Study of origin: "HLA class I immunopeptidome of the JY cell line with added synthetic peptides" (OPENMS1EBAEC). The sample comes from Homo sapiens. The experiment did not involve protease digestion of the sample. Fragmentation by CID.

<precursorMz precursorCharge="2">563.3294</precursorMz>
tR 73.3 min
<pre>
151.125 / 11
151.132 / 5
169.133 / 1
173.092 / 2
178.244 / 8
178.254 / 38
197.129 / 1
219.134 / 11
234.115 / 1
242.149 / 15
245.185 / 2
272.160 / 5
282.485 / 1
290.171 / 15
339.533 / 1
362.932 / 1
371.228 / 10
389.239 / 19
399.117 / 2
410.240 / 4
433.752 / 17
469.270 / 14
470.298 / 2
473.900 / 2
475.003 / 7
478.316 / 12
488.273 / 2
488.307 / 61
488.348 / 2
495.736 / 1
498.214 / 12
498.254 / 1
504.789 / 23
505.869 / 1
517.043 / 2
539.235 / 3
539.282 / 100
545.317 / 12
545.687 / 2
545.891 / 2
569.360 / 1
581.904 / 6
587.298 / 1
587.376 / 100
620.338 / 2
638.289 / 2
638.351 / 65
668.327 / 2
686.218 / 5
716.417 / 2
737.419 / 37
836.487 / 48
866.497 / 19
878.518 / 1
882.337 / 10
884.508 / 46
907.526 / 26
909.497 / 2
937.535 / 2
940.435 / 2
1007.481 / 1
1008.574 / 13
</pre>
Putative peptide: GLAPAEVVVATV 0.99
Mods: none | Calculated monoisotopic mass: 1124.6441 Da | Precursor error: +0.1 ppm | Intensity explained: 74% | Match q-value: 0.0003 | Protein's organism: Homo sapiens
Peak labels: 173.092 [AT internal], 219.134 [y(2)], 242.149 [b(3)], 272.160 [y(3)-H2O], 290.171 [y(3)], 371.228 [y(4)-H2O], 389.239 [y(4)], 410.240 [b(5)], 470.298 [y(5)-H2O], 488.307 [y(5)], 539.282 [b(6)], 569.360 [y(6)-H2O], 587.376 [y(6)], 620.338 [b(7)-H2O], 638.351 [b(7)], 716.417 [y(7)], 737.419 [b(8)], 836.487 [b(9)], 866.497 [y(9)-H2O], 884.508 [y(9)], 907.526 [b(10)], 937.535 [y(10)-H2O], 1008.574 [b(11)]